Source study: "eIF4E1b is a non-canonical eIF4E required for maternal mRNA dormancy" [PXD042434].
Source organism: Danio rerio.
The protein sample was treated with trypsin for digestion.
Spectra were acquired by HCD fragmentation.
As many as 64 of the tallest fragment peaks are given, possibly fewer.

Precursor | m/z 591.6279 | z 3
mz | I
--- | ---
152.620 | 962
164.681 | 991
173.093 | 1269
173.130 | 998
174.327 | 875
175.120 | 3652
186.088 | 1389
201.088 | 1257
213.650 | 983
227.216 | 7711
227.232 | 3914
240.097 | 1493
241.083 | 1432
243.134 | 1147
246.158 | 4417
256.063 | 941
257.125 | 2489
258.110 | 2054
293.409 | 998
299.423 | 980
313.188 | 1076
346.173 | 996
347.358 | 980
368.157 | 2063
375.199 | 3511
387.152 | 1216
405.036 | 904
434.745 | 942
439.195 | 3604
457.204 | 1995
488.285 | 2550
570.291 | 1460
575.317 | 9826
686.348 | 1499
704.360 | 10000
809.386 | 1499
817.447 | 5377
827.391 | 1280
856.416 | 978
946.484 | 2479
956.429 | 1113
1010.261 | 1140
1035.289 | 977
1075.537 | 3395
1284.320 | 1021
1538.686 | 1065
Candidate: EAGQALQEELESLEAR (very high, 99%)
Mods: none | Molecular formula: C73H121N21O30 | Calculated monoisotopic mass: 1771.8588 Da | Precursor error: +1.7 ppm | Bonds covered: 13 of 15 | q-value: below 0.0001 | Protein's organism: Danio rerio | Observed mass: 1771.862 Da | Order taken from the database: E1-A2, Q4-A5
Interpreted peaks:
* 173.09 = a2
* 175.12 = y1
* 186.09 = internal GQ
* 201.09 = b2
* 240.10 = b3-H2O
* 243.13 = internal EL
* 246.16 = y2
* 257.13 = internal AGQ
* 258.11 = b3
* 313.19 = internal QAL
* 368.16 = b4-H2O
* 375.20 = y3
* 387.15 = internal QEE
* 439.20 = b5-H2O
* 457.20 = b5
* 488.29 = y4
* 570.29 = b6
* 575.32 = y5
* 686.35 = y6-H2O
* 704.36 = y6
* 809.39 = b8-H2O
* 817.45 = y7
* 827.39 = b8
* 946.48 = y8
* 956.43 = b9
* 1075.54 = y9